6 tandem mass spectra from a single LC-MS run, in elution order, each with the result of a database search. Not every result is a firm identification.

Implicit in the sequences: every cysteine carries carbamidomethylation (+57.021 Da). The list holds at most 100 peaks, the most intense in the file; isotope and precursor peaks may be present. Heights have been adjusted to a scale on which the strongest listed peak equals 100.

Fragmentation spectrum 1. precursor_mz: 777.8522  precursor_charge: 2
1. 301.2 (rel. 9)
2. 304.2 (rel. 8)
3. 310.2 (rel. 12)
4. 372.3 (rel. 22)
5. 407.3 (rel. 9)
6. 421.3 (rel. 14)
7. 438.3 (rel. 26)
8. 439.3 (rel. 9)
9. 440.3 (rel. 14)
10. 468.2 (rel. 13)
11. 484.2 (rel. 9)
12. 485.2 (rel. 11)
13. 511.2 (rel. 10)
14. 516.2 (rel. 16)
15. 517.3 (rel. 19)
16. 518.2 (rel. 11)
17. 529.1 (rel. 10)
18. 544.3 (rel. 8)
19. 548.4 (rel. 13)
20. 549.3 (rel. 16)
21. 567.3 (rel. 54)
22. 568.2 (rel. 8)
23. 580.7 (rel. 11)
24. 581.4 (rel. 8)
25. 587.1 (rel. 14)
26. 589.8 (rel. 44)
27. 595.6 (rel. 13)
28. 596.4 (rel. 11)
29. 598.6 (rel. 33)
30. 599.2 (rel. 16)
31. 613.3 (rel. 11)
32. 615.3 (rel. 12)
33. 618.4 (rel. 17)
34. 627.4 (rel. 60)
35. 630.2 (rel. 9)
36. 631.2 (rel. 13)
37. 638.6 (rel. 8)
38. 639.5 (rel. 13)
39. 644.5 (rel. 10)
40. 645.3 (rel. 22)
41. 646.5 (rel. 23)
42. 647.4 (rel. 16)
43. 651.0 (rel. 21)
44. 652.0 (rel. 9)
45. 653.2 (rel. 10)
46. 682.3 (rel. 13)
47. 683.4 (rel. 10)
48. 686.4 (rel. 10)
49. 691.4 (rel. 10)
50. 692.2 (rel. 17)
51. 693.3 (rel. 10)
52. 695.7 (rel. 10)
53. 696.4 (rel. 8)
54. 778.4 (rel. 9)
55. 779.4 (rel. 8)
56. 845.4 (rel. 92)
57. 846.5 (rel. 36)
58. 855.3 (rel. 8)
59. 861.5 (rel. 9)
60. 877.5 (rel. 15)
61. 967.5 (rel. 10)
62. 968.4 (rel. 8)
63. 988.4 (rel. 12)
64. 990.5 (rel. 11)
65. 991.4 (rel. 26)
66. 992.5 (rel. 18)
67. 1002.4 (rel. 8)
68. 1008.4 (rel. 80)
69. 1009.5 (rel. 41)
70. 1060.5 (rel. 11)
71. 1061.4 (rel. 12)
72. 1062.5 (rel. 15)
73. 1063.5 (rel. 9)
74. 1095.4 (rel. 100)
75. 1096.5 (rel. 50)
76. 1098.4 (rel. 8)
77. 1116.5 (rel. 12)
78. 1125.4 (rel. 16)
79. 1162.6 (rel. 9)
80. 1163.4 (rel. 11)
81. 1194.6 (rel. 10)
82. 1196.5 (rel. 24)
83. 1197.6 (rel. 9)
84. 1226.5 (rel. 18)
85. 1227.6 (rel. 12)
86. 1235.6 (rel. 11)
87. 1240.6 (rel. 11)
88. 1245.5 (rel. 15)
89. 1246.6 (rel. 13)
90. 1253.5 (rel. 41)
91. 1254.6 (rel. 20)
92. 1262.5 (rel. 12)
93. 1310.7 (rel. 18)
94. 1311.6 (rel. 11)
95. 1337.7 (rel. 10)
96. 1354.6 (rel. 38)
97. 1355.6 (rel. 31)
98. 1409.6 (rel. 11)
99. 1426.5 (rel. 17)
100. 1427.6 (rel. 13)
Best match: unknown

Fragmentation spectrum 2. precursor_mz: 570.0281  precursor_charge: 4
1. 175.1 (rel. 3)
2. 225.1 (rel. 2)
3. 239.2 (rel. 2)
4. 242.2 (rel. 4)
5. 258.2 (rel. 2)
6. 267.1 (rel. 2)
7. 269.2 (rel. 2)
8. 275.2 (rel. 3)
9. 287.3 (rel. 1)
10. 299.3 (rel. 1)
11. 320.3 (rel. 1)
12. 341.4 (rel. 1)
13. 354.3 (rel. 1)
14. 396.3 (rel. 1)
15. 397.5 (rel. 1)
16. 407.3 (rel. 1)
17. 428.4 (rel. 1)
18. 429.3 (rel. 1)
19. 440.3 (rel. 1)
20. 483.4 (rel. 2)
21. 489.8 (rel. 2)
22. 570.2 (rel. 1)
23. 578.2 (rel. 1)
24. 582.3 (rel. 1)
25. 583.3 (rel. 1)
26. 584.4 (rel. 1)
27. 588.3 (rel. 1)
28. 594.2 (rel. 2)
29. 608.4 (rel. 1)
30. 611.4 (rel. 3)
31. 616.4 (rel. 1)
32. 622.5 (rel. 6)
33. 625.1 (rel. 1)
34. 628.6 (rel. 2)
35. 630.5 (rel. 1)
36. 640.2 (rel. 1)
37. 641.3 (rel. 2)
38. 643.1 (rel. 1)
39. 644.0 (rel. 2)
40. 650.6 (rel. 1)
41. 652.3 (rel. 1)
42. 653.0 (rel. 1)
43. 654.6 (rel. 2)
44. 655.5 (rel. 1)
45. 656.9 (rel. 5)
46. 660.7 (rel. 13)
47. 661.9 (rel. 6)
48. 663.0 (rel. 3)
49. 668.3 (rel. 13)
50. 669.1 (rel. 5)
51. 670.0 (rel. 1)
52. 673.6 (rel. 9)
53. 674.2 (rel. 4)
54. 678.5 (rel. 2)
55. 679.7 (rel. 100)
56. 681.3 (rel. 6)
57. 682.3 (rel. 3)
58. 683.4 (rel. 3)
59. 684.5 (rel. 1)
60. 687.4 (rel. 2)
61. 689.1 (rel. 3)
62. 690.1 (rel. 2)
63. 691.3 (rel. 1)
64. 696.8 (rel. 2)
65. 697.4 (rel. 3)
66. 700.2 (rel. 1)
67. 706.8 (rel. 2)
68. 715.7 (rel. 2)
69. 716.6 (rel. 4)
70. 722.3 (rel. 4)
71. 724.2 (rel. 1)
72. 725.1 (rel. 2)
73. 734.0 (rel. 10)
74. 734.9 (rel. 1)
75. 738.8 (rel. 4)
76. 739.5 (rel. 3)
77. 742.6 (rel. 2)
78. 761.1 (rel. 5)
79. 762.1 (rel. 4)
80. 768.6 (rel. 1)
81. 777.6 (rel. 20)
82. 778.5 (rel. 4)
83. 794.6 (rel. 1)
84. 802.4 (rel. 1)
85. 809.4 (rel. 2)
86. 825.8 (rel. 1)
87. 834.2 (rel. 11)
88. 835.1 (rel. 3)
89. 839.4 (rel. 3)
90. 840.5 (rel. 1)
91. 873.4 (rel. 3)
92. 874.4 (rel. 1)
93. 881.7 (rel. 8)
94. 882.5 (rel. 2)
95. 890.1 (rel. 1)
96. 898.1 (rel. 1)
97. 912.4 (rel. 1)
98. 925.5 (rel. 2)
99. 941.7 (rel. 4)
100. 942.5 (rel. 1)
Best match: LQGPSQLSYQDHELPGHDQK
Probability correct: 0.99
PTMs: none
Calculated mass: 2276.0822 Da
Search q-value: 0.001
Source protein: Phenylalanine 4-monooxygenase (B9G79_01815, A0A1Z3N4S2)
Position in protein: 338-357
Annotation: 242.2 b2+, 275.2 y2+, 611.4 b6+, 660.7 y17+++, 668.3 b18+++, 673.6 y18-H2O+++, 679.7 y18+++, 681.3 y6+, 682.3 y6+ iso1, 734.0 y12++, 777.6 y13++, 834.2 y14++, 941.7 y16++

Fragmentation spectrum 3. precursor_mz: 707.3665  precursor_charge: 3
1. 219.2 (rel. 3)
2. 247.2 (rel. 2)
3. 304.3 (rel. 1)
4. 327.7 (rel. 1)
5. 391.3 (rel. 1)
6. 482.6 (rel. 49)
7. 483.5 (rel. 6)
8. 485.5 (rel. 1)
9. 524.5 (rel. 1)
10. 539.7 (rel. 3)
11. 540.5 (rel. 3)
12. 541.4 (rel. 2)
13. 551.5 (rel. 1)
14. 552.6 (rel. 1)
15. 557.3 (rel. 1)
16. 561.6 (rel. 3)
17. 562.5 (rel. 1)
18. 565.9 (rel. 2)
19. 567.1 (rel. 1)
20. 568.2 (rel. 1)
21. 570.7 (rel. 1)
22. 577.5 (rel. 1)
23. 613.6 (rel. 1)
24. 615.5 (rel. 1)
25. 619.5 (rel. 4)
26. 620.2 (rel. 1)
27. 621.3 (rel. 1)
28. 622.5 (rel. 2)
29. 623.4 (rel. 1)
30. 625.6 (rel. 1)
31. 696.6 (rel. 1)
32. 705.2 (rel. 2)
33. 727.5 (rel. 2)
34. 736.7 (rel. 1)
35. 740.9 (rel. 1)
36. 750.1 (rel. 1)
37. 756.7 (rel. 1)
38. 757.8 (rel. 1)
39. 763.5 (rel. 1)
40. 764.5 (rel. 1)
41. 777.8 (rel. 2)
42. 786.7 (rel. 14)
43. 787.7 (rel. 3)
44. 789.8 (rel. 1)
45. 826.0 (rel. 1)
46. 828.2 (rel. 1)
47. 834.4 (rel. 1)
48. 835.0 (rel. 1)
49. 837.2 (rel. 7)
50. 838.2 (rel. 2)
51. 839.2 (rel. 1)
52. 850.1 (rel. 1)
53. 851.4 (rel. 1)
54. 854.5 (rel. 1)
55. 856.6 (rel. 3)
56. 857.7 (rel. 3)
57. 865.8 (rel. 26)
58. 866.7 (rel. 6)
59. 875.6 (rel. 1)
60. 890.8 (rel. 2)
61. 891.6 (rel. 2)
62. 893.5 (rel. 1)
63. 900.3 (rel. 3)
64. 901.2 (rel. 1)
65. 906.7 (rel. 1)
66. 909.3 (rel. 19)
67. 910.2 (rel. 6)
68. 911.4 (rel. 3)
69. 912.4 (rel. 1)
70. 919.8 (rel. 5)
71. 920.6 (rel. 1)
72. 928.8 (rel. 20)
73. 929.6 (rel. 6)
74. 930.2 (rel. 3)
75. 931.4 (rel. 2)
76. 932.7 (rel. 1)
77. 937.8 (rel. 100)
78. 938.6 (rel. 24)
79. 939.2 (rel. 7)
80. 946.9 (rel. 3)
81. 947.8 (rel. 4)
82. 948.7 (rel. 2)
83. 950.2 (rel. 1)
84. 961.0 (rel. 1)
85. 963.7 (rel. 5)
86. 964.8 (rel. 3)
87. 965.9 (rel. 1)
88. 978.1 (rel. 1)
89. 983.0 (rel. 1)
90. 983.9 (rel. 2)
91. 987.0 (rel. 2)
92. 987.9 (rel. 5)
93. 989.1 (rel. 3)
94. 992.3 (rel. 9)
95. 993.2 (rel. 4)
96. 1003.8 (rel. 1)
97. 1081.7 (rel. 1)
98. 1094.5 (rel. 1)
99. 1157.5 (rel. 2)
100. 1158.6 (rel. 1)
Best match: M[Oxidation]VGSGTYNSEDPLVLPIRR
Probability correct: 0.99
PTMs: oxidation on M1
Calculated mass: 2119.0732 Da
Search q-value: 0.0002
Source protein: Stress response protein (B9G79_17175, A0A1Z3NCK0)
Position in protein: 155-173
Annotation: 219.2 a2+, 247.2 b2+, 482.6 y8++, 539.7 y9++, 705.2 y12++, 786.7 y13++, 837.2 y14++, 865.8 y15++, 909.3 y16++, 928.8 y17-H2O++ or y17-NH3++, 937.8 y17++, 963.7 y8+, 964.8 y8+ iso1, 987.0 y18++

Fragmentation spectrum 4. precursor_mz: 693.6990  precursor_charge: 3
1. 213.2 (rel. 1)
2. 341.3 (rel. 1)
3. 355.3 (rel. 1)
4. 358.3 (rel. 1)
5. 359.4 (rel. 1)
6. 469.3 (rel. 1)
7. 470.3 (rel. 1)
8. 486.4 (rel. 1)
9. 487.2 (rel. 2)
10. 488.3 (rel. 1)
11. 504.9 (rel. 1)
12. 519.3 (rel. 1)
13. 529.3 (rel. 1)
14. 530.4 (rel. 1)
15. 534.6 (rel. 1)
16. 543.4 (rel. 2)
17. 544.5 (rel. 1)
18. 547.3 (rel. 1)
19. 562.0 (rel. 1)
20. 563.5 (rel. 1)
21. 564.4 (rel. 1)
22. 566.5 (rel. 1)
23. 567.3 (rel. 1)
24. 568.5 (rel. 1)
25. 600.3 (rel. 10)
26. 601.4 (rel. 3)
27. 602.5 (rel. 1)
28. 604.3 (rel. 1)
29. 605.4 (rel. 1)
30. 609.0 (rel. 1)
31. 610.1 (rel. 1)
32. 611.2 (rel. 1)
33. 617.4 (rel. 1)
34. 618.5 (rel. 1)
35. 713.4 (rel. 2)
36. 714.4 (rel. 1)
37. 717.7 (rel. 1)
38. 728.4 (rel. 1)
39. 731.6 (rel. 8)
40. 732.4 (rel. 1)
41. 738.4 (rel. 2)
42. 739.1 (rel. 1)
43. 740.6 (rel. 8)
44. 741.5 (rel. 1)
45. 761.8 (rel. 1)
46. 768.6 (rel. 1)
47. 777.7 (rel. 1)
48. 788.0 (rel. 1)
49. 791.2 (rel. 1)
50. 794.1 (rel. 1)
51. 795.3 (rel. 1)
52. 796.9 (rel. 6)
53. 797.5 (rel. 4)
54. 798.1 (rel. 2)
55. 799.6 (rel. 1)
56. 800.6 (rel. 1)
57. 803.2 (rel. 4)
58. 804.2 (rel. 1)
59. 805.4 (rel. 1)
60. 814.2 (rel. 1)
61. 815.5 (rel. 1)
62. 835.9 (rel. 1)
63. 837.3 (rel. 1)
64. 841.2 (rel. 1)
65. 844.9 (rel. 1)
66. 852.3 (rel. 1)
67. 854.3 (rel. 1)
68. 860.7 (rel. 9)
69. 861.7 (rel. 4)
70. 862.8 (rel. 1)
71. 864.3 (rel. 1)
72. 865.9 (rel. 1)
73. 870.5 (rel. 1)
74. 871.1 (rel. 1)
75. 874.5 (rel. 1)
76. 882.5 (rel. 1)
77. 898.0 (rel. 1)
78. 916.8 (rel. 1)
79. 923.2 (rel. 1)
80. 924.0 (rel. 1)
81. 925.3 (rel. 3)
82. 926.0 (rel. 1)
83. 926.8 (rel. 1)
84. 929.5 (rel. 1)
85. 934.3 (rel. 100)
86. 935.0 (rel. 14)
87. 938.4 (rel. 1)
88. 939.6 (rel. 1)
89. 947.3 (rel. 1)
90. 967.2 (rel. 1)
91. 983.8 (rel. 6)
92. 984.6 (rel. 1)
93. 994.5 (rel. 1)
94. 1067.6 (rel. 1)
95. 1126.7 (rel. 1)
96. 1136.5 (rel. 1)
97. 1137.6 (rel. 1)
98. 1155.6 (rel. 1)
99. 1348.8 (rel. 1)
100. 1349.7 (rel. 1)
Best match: IVFDENYIRESILEPNK
Probability correct: 0.99
PTMs: none
Calculated mass: 2078.0684 Da
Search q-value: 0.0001
Source protein: Cytochrome c oxidase subunit 2 (ctaC, Q6MR15)
Position in protein: 268-284
Annotation: 487.2 y4+, 488.3 y4+ iso1, 600.3 y5+, 601.4 y5+ iso1, 713.4 y6+, 714.4 y6+ iso1, 731.6 b12-H2O++, 740.6 b12++, 796.9 b13++, 803.2 y13++, 860.7 y14++, 934.3 y15++, 983.8 y16++

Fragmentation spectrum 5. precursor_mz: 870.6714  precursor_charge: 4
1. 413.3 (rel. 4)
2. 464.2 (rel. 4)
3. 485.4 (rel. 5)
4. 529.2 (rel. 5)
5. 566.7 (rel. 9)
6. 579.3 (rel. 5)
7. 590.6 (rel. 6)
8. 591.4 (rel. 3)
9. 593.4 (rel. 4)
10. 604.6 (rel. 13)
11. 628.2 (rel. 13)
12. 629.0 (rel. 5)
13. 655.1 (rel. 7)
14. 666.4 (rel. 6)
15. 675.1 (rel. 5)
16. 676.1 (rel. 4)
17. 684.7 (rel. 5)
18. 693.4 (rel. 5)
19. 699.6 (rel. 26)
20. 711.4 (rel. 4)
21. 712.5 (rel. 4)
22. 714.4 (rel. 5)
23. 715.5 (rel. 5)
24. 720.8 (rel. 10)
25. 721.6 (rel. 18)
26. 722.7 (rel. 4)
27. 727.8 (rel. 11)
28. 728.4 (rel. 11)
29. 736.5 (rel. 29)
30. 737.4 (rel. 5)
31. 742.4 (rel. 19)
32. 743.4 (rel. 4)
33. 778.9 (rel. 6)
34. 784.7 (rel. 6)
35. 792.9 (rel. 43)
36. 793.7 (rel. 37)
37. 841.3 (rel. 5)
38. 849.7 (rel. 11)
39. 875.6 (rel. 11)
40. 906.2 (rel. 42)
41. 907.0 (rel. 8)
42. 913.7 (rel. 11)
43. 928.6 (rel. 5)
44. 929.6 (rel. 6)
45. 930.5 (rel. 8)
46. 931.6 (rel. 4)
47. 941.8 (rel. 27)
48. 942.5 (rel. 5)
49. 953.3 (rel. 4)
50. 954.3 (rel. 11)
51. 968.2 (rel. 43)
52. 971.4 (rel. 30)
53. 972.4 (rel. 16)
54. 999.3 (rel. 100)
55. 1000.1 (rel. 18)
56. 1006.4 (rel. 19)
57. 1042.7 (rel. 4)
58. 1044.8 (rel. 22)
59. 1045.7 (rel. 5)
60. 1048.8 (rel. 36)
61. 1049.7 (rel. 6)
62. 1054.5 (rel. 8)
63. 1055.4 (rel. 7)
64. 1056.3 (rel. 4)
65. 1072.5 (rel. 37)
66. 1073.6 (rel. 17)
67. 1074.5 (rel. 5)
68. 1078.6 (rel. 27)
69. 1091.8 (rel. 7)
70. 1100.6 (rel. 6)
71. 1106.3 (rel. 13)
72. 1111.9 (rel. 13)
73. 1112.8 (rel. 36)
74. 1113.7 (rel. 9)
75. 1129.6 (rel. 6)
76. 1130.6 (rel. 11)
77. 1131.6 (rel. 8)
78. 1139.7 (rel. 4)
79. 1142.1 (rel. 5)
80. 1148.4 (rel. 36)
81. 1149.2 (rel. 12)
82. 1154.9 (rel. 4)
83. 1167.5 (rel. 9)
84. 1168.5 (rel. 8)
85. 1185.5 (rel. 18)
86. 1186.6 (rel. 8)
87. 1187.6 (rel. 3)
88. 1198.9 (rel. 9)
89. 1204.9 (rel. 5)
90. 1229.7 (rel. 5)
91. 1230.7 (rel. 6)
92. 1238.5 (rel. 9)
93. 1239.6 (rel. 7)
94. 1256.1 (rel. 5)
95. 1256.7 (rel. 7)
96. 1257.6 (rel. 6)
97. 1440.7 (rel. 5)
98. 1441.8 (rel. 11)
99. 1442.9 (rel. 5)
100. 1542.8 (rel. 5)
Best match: NRVDLQDSHDQYIIIADVQALTDNYDDTTK
Probability correct: 0.99
PTMs: none
Calculated mass: 3478.6488 Da
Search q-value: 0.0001
Source protein: Tryptophan--tRNA ligase (B9G79_15805, A0A1Z3NBT5)
Position in protein: 26-55
Annotation: 464.2 y4+, 485.4 b4+, 579.3 y5+, 604.6 b15+++, 628.2 b16+++, 699.6 b18+++, 736.5 b12++, 742.4 y6+, 743.4 y6+ iso1, 792.9 b13++, 849.7 b14++, 875.6 b23+++, 906.2 b15++, 913.7 b24+++, 928.6 b8+, 941.8 b16++, 968.2 b25+++, 971.4 y8+, 972.4 y8+ iso1, 999.3 b17++ or y26+++, 1006.4 b26+++, 1044.8 b27+++, 1048.8 b18++, 1054.5 y9-H2O+, 1072.5 y9+, 1073.6 y9+ iso1, 1112.8 b19++, 1148.4 b20++, 1167.5 y10-H2O+, 1185.5 y10+, 1186.6 y10+ iso1, 1204.9 b21++, 1238.5 y11-H2O+, 1256.7 y11+, 1257.6 y11+ iso1, 1441.8 y25++

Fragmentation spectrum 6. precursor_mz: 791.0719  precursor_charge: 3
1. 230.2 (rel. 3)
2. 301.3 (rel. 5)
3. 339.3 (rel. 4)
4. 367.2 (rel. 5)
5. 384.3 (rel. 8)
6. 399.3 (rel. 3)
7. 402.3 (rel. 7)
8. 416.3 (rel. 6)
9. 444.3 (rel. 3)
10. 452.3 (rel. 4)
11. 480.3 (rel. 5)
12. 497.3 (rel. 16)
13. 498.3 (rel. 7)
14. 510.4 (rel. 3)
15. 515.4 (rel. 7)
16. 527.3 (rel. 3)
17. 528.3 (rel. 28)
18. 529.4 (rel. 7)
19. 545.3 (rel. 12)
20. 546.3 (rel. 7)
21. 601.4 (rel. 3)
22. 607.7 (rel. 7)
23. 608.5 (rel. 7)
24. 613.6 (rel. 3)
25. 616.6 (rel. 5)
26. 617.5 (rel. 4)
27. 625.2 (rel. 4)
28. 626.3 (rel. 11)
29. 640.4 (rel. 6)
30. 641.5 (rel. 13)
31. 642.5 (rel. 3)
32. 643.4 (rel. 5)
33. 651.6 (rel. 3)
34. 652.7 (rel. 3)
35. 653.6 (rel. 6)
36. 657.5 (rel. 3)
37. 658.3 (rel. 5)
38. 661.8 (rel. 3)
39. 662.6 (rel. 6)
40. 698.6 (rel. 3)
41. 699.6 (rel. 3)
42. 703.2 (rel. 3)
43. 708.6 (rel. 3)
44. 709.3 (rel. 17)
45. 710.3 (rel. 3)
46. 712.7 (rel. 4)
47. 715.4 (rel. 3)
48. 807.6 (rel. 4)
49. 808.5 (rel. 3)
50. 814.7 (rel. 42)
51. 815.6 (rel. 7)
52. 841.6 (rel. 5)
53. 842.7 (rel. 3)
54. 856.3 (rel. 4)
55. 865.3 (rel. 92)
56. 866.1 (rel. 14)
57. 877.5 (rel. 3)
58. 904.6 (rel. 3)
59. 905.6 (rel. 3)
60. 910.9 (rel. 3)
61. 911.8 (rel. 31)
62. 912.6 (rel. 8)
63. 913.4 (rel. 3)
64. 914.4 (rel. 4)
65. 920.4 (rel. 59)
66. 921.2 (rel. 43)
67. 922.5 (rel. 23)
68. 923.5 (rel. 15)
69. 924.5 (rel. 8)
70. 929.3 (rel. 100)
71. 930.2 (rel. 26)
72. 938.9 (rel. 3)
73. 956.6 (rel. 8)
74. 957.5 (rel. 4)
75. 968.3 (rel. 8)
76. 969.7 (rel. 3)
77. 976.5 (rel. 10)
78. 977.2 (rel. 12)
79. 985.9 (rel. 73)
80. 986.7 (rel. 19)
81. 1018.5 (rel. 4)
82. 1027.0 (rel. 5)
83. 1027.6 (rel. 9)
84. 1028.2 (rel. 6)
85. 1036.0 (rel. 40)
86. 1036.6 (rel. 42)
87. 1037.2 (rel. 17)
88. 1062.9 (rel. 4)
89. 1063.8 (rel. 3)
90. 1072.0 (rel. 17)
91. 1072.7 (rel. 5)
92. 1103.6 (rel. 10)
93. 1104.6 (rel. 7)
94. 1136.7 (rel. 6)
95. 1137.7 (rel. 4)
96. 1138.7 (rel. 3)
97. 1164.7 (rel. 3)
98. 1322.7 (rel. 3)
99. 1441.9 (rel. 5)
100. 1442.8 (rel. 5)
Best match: DNATLQTADPLQFDLSLPFHK
Probability correct: 0.99
PTMs: none
Calculated mass: 2370.1856 Da
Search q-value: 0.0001
Source protein: Serine/threonine protein phosphatase (B9G79_06100, A0A1Z3N6S9)
Position in protein: 439-459
Annotation: 230.2 b2+, 402.3 b4+, 497.3 b5-H2O+, 528.3 y4+, 529.4 y4+ iso1, 616.6 y10++, 626.3 b6-NH3+ or b12-H2O++, 641.5 y5+, 642.5 y5+ iso1, 643.4 b6+, 814.7 y14++, 841.6 y7+, 842.7 y7+ iso1, 865.3 y15++, 922.5 b17++, 929.3 y16++, 956.6 y8+, 957.5 y8+ iso1, 976.5 y17-H2O++, 985.9 y17++, 1036.0 y18++, 1072.0 y19++, 1103.6 y9+, 1104.6 y9+ iso1, 1441.9 y12+, 1442.8 y12+ iso1

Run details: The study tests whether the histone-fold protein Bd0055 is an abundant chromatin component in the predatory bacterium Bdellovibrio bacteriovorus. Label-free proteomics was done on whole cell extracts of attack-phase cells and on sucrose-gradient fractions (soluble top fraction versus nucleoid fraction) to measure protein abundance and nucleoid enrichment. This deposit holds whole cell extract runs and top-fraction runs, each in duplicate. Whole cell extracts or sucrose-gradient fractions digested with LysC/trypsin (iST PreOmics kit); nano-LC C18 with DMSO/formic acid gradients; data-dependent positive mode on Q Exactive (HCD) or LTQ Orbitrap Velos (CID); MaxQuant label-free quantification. Proteins were proteolysed with trypsin. Fragmentation used: CID. MS2 resolution: low (0.5 m/z tolerance).